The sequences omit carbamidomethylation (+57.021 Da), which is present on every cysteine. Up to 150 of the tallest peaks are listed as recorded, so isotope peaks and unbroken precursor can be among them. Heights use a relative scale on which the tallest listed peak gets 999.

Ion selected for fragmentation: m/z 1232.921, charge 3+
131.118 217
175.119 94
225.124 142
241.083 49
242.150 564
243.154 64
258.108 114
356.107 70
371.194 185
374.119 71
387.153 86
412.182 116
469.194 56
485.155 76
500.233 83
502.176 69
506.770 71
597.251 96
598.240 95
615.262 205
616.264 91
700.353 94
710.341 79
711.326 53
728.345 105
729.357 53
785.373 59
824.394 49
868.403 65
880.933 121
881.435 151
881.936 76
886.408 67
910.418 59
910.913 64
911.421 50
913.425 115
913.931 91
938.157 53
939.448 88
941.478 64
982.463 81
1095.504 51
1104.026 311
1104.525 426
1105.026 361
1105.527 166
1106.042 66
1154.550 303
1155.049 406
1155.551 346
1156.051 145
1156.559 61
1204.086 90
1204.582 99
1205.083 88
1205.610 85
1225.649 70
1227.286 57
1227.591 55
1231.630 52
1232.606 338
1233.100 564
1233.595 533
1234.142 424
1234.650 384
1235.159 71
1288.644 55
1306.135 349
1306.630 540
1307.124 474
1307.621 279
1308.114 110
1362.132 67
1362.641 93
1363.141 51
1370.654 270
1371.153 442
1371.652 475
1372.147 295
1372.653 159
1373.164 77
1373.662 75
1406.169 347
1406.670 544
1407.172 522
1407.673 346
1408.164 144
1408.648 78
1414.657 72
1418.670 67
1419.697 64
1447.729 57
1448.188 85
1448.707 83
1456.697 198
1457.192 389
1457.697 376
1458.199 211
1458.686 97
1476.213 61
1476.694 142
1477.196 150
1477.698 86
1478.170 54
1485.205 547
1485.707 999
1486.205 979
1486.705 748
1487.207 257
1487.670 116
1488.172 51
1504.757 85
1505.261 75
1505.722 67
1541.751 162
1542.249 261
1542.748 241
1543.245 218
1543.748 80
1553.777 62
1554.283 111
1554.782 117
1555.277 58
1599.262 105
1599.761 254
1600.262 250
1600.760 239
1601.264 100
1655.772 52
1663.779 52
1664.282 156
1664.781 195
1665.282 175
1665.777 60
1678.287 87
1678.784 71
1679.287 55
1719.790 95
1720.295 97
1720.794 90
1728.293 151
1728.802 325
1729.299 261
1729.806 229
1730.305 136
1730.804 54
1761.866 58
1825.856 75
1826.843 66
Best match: LQEEDLGTAEFGVTPFSDLTEEEFGQLYGYRR (99%)
PTMs: none
Molecular formula: C165H242N40O57
Theoretical neutral mass: 3695.7268 Da
Intensity explained: 74%
Protein's organism: Homo sapiens
Observed mass: 3695.741 Da
Stretches of unproven order: L1-Q2, F11-G12, P15-D18, T20-E22, E23-F24, G25-R31
Matched peaks:
| m/z | ion |
|---|---|
| 175.119 | y1 |
| 506.770 | y8++ |
| 1288.644 | y10 |
| 824.394 | y13++ |
| 880.933 | y14++ |
| 1104.026 | y18++ |
| 1154.550 | y19++ |
| 1204.086 | y20++ |
| 1306.135 | y22++ |
| 1370.654 | y23++ |
| 1406.169 | y24++ |
| 1456.697 | y25++ |
| 1485.205 | y26++ |
| 1541.751 | y27++ |
| 1599.262 | y28++ |
| 1663.779 | y29++ |
| 1728.293 | y30++ |
| 242.150 | b2 |
| 371.194 | b3 |
| 500.233 | b4 |
| 615.262 | b5 |
| 728.345 | b6 |
| 785.373 | b7 |
| 886.408 | b8 |
| 700.353 | y11-H2O++ |
| 1095.504 | y18-NH3++ |
| 1362.132 | y23-NH3++ |
| 1448.188 | y25-NH3++ |
| 1476.213 | y26-H2O++ |
| 1476.694 | y26-NH3++ |
| 1719.790 | y30-NH3++ |
| 225.124 | b2-NH3 |
| 597.251 | b5-H2O |
| 598.240 | b5-NH3 |
| 710.341 | b6-H2O |
| 711.326 | b6-NH3 |
| 868.403 | b8-H2O |
| 939.448 | b9-H2O |
| 258.108 | int QE |
| 356.107 | int EED-H2O |
| 374.119 | int EED |
| 387.153 | int QEE |
| 502.176 | int QEED |
| 243.154 | b2 M+1 |
| 616.264 | b5 M+1 |
| 881.435 | y14++ M+1 |
| 881.936 | y14++ M+2 |
| 1104.525 | y18++ M+1 |
| 1105.026 | y18++ M+2 |
| 1105.527 | y18++ M+3 |
| 1155.049 | y19++ M+1 |
| 1155.551 | y19++ M+2 |
| 1156.051 | y19++ M+3 |
| 1204.582 | y20++ M+1 |
| 1205.083 | y20++ M+2 |
| 1306.630 | y22++ M+1 |
| 1307.124 | y22++ M+2 |
| 1307.621 | y22++ M+3 |
| 1362.641 | y23-NH3++ M+1 |
| 1363.141 | y23-NH3++ M+2 |
| 1371.153 | y23++ M+1 |
| 1371.652 | y23++ M+2 |
| 1372.147 | y23++ M+3 |
| 1406.670 | y24++ M+1 |
| 1407.172 | y24++ M+2 |
| 1407.673 | y24++ M+3 |
| 1457.192 | y25++ M+1 |
| 1457.697 | y25++ M+2 |
| 1458.199 | y25++ M+3 |
| 1477.196 | y26-NH3++ M+1 |
| 1477.698 | y26-NH3++ M+2 |
| 1485.707 | y26++ M+1 |
| 1486.205 | y26++ M+2 |
| 1486.705 | y26++ M+3 |
| 1542.249 | y27++ M+1 |
| 1542.748 | y27++ M+2 |
| 1543.245 | y27++ M+3 |
| 1599.761 | y28++ M+1 |
| 1600.262 | y28++ M+2 |
| 1600.760 | y28++ M+3 |
| 1664.282 | y29++ M+1 |
| 1664.781 | y29++ M+2 |
| 1665.282 | y29++ M+3 |
| 1720.295 | y30-NH3++ M+1 |
| 1720.794 | y30-NH3++ M+2 |
| 1728.802 | y30++ M+1 |
| 1729.299 | y30++ M+2 |
| 1729.806 | y30++ M+3 |

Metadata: Source organism: Homo sapiens. Sample conditions: extract: whole proteome; method: triplex SILAC (light/medium/heavy), basic reversed-phase fractionation, Q Exactive; silac mix: light DMSO, medium lenalidomide 1 uM, heavy lenalidomide 10 uM; fraction: 06. Protease for the digest: trypsin. The peptide ions were fragmented by HCD.